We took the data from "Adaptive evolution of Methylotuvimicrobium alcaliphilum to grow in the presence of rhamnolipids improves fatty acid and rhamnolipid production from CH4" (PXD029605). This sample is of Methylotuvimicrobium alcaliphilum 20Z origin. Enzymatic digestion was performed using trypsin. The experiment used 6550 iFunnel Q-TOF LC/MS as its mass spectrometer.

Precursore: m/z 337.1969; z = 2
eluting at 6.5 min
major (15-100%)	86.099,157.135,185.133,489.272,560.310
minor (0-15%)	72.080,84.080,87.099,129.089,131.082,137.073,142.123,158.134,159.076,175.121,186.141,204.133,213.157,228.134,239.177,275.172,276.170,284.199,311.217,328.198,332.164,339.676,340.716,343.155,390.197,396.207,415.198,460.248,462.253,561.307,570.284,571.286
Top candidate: IAVDAGK
Probability correct: 0.99
Chemical formula: C29H52N8O10 | Intensity explained: 72% | Bonds covered: 5 of 6 | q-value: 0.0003 | Protein match: Particulate methane monooxygenase, B subunit (pmoB, G4SZ64) | Position in protein: 217-223 | Measured neutral mass: 672.379 Da | Residues the ladder does not order: G6-K7
Fragment annotation: 72.080 immonium V, 84.080 immonium K-NH3, 86.099 immonium L/I, 157.135 a2, 204.133 y2, 275.172 y3, 284.199 b3, 328.198 precursor-H2O++, 390.197 y4, 489.272 y5, 560.310 y6